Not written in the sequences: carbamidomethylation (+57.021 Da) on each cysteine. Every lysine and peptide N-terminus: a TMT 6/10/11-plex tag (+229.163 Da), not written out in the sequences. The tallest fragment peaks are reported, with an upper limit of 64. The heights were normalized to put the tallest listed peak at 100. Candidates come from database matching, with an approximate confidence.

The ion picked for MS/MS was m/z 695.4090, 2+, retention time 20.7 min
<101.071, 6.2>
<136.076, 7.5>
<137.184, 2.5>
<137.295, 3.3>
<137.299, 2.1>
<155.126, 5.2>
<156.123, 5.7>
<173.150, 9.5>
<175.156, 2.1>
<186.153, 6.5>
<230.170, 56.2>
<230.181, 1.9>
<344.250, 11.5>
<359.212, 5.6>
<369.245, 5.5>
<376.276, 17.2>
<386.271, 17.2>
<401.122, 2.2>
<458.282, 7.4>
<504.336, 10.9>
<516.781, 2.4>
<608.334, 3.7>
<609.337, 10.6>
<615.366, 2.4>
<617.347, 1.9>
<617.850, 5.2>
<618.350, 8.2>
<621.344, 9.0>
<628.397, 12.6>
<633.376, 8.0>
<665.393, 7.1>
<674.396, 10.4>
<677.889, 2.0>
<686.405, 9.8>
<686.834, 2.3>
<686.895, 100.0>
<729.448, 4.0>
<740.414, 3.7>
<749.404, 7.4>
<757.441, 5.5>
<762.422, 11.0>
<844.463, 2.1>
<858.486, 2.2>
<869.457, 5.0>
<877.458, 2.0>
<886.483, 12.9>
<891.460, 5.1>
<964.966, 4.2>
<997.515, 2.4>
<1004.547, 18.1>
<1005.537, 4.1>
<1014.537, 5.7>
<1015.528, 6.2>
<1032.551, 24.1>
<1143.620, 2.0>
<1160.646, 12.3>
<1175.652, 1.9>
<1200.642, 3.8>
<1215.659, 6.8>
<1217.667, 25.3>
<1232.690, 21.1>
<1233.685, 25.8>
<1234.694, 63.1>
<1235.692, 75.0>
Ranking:
1. RIEEEQK: 0.85
2. RLEEEQK: 0.15
Elemental formula: C54[13C]8H106N14[15N]2O19
Mass error: +0.4 ppm
Matched intensity: 42%
Cleavages seen: 6 of 6
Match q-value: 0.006
Ion assignments (top candidate): 101.071 [imm. Q]; 230.170 [tag ion]; 376.276 [y_1]; 386.271 [b_1]; 504.336 [y_2]; 615.366 [y_3-H2O]; 628.397 [b_3]; 633.376 [y_3]; 686.405 [precursor-H2O 2+]; 686.895 [precursor-NH3 2+]; 729.448 [a_4]; 740.414 [b_4-NH3]; 757.441 [b_4]; 762.422 [y_4]; 858.486 [a_5]; 869.457 [b_5-NH3]; 886.483 [b_5]; 891.460 [y_5]; 997.515 [b_6-NH3]; 1004.547 [y_6]; 1014.537 [b_6]

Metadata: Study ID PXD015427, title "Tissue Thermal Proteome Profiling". Sample origin: Rattus norvegicus. The proteins had been digested by trypsin. Instrument: Q Exactive, HCD.